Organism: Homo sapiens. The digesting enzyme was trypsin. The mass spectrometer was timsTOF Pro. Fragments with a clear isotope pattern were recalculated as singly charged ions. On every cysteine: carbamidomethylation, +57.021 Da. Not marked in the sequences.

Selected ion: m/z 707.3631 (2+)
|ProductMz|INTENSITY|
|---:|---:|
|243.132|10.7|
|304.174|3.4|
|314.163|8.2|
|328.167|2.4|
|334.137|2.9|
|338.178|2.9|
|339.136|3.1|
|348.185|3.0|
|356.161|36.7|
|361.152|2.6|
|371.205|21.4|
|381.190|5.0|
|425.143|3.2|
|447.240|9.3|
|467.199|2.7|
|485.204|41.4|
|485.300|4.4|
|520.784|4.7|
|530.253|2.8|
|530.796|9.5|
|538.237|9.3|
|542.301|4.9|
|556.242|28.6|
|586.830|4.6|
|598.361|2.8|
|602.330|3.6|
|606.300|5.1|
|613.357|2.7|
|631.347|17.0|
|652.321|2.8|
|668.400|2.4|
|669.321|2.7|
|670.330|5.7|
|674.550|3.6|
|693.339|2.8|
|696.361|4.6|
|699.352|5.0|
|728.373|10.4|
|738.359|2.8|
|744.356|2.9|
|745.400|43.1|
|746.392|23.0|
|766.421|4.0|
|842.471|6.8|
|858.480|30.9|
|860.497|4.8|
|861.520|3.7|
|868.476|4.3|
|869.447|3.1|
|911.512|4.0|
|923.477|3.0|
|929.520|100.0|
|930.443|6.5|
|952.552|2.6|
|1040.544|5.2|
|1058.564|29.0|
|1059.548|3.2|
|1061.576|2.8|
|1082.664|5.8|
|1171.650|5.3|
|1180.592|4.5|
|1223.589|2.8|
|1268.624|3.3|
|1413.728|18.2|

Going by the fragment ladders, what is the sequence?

The 2+ precursor ion, m/z 707.3631, has neutral mass 1412.712 Da.

y series from the C-terminal end, starting value H2O + H+ (19.018):
y 371.205: +352.187 = a gap (residues unknown)
y 631.347: +260.142 = possibly F + L/I
y 745.400: +114.053 = N
y 858.480: +113.080 = L/I
y 929.520: +71.040 = A
y 1058.564: +129.044 = E
y 1171.650: +113.086 = L/I
Gap between the last y ion and the whole peptide (MH+): 242.07 = a gap (residues unknown)

From the N-terminus, the b series, with one proton (1.007) as its origin:
b 356.161: +355.154 = a gap (residues unknown)
b 485.204: +129.043 = E
b 556.242: +71.038 = A
b 669.321: +113.079 = L/I
b 930.443: +261.122 = possibly F + N
b 1180.592: +250.149 = possibly H + L/I
From the end of the b ladder to the whole peptide (MH+, less water): 215.12 = possibly K + S

Across the two ladders, b 930.443 to the complement of y 631.347: 147.06 = F
Across the two ladders, b 930.443 to the complement of y 371.205: 113.08 = L/I
Across the two ladders, b 1180.592 to the complement of y 371.205: 137.07 = H

That gives [gap 242.07]LEALNFLH[gap 215.12]; these steps do not settle the rest. Each L may be isoleucine.

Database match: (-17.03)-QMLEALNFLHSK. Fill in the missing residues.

242.07 = (-17.03)-QM (calculated 242.073)
215.12 = SK (calculated 215.127)
The whole peptide comes to 1412.712 Da, against 1412.712 measured.

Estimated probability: 99%
Peaks accounted for:
243.13	int LE
328.17	a3
339.14	b3-NH3
356.16	b3
371.21	y3
467.20	b4-H2O
485.20	b4
520.78	y9-H2O++
538.24	b5-H2O
556.24	b5
613.36	y5-H2O
631.35	y5
669.32	b6
728.37	y6-NH3
745.40	y6
858.48	y7
911.51	y8-H2O
929.52	y8
930.44	b8
1040.54	y9-H2O
1058.56	y9
1171.65	y10
1180.59	b10
1413.73	parent